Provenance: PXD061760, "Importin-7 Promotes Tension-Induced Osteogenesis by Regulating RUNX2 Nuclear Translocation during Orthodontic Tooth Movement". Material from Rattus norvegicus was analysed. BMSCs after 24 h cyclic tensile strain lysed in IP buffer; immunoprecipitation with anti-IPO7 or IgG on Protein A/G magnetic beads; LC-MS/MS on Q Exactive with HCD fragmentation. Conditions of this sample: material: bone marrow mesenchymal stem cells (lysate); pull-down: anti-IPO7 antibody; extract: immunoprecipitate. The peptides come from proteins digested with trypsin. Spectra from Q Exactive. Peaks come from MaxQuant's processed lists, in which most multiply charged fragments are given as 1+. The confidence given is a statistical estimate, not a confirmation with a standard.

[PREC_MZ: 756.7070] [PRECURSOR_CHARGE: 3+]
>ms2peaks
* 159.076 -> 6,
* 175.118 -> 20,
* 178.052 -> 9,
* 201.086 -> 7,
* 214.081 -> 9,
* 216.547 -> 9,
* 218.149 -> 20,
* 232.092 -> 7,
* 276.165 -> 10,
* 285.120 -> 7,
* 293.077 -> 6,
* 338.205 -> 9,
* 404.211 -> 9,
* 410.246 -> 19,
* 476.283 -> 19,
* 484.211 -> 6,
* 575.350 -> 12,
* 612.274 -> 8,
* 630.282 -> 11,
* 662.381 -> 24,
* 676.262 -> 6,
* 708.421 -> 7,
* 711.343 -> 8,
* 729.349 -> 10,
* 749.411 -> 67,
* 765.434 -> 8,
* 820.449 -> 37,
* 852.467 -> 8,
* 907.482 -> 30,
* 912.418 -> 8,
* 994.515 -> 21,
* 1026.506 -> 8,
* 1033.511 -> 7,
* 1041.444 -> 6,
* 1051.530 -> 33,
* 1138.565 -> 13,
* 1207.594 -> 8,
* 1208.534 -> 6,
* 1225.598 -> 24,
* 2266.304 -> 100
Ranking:
* AASGSGAQVGGSISSGSSASSVTVTR, secure
Modified residues: none
Chemical formula: C89H154N30O39
Matched intensity: 61%
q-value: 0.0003
Neutral mass: 2267.099 Da
Order not fixed by the main ion series: A1-Q8, G10-I13, T23-V24
Marked peaks: 159.08 (internal-AS) | 175.12 (y1) | 214.08 (internal-SGS-H2O) | 232.09 (internal-SGS) | 276.17 (y2) | 476.28 (y4) | 484.21 (b7-H2O) | 575.35 (y5) | 612.27 (b8-H2O) | 630.28 (b8) | 662.38 (y6) | 711.34 (b9-H2O) | 729.35 (b9) | 749.41 (y7) | 820.45 (y8) | 907.48 (y9) | 912.42 (b12-H2O) | 994.52 (y10) | 1051.53 (y11) | 1138.57 (y12) | 1207.59 (y13-H2O) | 1225.60 (y13)